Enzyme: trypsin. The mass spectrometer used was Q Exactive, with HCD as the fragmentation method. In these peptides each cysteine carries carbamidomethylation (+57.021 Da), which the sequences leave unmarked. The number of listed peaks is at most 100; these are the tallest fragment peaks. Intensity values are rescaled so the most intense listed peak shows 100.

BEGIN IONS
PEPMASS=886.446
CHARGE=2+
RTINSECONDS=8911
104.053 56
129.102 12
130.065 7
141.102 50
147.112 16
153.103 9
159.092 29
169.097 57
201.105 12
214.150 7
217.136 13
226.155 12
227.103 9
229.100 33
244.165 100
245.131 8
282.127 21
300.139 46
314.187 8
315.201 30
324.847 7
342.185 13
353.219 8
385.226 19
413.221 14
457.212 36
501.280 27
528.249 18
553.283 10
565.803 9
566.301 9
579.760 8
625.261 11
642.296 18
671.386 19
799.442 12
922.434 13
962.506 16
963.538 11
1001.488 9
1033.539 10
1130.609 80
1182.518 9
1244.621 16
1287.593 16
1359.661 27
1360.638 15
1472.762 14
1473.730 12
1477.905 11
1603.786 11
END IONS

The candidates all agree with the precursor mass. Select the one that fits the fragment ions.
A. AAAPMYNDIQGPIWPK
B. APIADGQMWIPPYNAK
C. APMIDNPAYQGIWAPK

The answer is C. The b and y ion matches total 2 for A, 4 for B and 18 for C.

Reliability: 0.99
Fragment matches: 104.05: imm M | 129.10: y1-H2O | 141.10: a2 | 147.11: y1 | 159.09: imm W | 169.10: b2 | 201.11: internal PM-CO | 217.14: internal MI-CO | 226.16: y2-H2O | 229.10: internal PM | 244.17: y2 | 245.13: internal MI | 282.13: b3-H2O | 300.14: b3 | 315.20: y3 | 342.19: internal PMI | 385.23: a4 | 413.22: b4 | 457.21: internal PMID | 501.28: y4 | 528.25: b5 | 565.80: y10 2+ | 566.30: y10 2+ isotope | 625.26: b6-NH3 | 642.30: b6 | 671.39: y6 | 799.44: y7 | 962.51: y8 | 1033.54: y9 | 1130.61: y10 | 1359.66: y12 | 1472.76: y13 | 1603.79: y14